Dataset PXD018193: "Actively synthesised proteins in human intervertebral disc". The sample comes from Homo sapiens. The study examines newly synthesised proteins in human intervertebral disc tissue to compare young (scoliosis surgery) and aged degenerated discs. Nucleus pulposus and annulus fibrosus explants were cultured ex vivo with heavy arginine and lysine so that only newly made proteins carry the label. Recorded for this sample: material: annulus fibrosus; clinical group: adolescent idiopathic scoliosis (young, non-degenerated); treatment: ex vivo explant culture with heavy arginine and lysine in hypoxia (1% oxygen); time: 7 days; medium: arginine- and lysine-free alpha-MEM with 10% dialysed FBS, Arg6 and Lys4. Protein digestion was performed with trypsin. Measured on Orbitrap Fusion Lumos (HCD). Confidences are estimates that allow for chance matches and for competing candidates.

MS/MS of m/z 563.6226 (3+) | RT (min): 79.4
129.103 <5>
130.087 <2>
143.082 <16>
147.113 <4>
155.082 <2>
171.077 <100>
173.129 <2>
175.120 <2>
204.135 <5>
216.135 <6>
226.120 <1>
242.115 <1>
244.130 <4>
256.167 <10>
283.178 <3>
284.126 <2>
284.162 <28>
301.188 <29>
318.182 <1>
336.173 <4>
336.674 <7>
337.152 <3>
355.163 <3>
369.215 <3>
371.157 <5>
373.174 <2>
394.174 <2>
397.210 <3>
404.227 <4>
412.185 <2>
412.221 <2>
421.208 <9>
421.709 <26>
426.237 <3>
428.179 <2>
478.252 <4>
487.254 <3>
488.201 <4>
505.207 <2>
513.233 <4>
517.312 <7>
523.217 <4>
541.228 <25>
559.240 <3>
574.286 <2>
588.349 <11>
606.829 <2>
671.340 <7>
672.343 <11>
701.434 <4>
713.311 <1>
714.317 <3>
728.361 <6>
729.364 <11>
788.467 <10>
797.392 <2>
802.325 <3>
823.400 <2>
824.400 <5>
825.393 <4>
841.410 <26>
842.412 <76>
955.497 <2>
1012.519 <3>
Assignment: [Carbamidomethyl]-SVEDAQDVSLALTQR - likely, 70%; alternatively another sequence or form - long shot, 30%
Observed mass: 1687.846 Da
Matched peaks:
m/z 175.120: y1
m/z 216.135: a2
m/z 226.120: b2-H2O
m/z 244.130: b2
m/z 355.163: b3-H2O
m/z 373.174: b3
m/z 404.227: y3
m/z 488.201: b4
m/z 517.312: y4
m/z 541.228: b5-H2O
m/z 559.240: b5
m/z 588.349: y5
m/z 701.434: y6
m/z 788.467: y7
m/z 802.325: b7